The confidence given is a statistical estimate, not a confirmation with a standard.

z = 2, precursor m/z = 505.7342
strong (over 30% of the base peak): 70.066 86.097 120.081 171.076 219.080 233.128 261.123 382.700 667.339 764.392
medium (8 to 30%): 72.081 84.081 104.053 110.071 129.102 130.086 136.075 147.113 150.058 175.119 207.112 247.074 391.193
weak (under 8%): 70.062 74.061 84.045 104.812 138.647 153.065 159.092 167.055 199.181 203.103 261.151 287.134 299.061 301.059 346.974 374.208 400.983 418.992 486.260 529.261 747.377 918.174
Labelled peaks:
mz,ion
175.12,y1 +R
391.19,y3 +SE
667.34,y5 +YI
764.39,y6 +P
382.70,y6^2+
247.07,b2 +DM
287.13,y2-NH3
219.08,a2
233.13,internal PY-CO
261.12,internal PY
374.21,internal PYI
70.07,immonium P
84.05,immonium E-H2O
86.10,immonium L/I
104.05,immonium M
136.08,immonium Y
Best hit: DMPYISER
Confidence in the match: very likely
Modified residues: none
Bonds covered: 4 of 7
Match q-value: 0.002

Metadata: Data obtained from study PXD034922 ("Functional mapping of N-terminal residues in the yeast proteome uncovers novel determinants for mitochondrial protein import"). The sample analysed here came from Saccharomyces cerevisiae. The study tests whether N-terminal acetyltransferases NatA, NatB and NatC bind translating ribosomes that make specific sets of proteins, especially mitochondrial precursors for NatC. Protein A-tagged catalytic subunits (Ard1p, Nat3p, Mak3p) were immunoprecipitated by selective translating ribosome affinity purification, with an untagged strain as control. Co-purified proteins were identified by label-free LC-MS/MS in two independent experiments. Sample conditions: strain: BY4741; material: cells; genotype: ARD1-protein A tagged; treatment: bait Ard1p (NatA); extract: IgG affinity purification of translating ribosomes (sel-TRAP). The enzyme used for digestion was trypsin. MS/MS on Q Exactive, fragmentation by HCD.